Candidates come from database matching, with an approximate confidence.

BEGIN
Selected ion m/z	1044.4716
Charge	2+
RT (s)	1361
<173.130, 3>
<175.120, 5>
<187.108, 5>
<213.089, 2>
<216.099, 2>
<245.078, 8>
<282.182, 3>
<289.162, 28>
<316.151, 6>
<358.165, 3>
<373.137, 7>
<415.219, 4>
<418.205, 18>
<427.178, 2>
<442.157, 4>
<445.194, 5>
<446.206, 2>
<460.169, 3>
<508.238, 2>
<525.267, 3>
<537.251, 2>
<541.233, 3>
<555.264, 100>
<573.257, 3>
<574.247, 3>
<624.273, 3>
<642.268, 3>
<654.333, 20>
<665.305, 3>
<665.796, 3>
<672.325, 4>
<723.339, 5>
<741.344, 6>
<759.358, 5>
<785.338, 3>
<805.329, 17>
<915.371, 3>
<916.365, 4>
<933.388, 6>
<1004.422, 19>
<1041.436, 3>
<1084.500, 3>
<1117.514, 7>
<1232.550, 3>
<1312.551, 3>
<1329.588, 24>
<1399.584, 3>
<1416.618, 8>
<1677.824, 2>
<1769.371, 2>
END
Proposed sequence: VSIDEQSPDIAQC(triox)VHENR
How sure: 0.90
Also possible: n/a
Chemical formula: C83H134N26O35S
Calculated mass: 2086.9226 Da
Error: +2.9 ppm
Backbone bonds with an ion: 14 of 17
Precursor neutral mass: 2086.929 Da
Order not fixed by the main ion series: V1-S2, I3-D4, E5-Q6
Assignments:
m/z 555.264: y4
m/z 289.162: y2
m/z 1329.588: y11
m/z 654.333: y5
m/z 1004.422: y8
m/z 418.205: y3
m/z 805.329: y6
m/z 245.078: internal-DE
m/z 1416.618: y12
m/z 1117.514: y9
m/z 373.137: internal-DEQ
m/z 933.388: y7
m/z 316.151: internal-SID
m/z 741.344: b7-H2O
m/z 187.108: b2
m/z 175.120: y1
m/z 759.358: b7
m/z 445.194: internal-SIDE
m/z 916.365: y7-NH3
m/z 415.219: b4
m/z 672.325: b6
m/z 665.305: y11(2+)
m/z 460.169: internal-DEQS
m/z 1232.550: y10
m/z 915.371: y7-H2O
m/z 1312.551: y11-NH3
m/z 1399.584: y12-NH3
m/z 282.182: b3-H2O
m/z 358.165: internal-IDE
m/z 525.267: internal-PDIAQ
m/z 537.251: y4-H2O
m/z 213.089: internal-PD
m/z 216.099: internal-QS

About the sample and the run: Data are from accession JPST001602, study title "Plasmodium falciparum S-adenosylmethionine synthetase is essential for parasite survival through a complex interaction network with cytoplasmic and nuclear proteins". The sample: organism: Plasmodium falciparum; strain: NF54; extract: streptavidin pull-down of biotinylated proteins; method: nanoLC-MS/MS Orbitrap Exploris 480 DDA positive mode. Protease for the digest: trypsin. The peptide ions were fragmented by HCD.